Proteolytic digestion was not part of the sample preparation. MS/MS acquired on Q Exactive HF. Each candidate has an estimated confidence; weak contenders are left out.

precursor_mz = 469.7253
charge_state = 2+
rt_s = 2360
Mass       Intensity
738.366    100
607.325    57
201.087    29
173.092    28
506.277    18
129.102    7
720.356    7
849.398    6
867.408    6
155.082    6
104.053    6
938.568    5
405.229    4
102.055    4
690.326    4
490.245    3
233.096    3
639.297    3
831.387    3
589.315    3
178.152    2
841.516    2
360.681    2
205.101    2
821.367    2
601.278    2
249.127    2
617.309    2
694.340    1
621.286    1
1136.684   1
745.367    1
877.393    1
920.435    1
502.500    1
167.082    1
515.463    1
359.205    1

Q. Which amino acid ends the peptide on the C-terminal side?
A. It is valine (V).

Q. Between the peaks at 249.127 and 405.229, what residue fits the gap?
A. Difference 156.102, in line with arginine (R) (residue mass 156.101).

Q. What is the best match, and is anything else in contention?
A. AEMTTRMV (0.99)

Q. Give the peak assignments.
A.
| m/z | ion |
|---|---|
| 249.127 | y2 |
| 405.229 | y3 |
| 506.277 | y4 |
| 607.325 | y5 |
| 738.366 | y6 |
| 867.408 | y7 |
| 201.087 | b2 |
| 690.326 | b6 |
| 821.367 | b7 |
| 589.315 | y5-H2O |
| 720.356 | y6-H2O |
| 360.681 | y6-H2O^2 |
| 849.398 | y7-H2O |
| 173.092 | a2 |
| 205.101 | int MT-CO |
| 233.096 | int MT |
| 359.205 | int TTR |
| 490.245 | int MTTR |
| 102.055 | immonium E |
| 104.053 | immonium M |

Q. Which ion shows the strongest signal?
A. m/z: 738.366 | Ion: y6 | Description: the last 6 residues (MTTRMV), charge 1+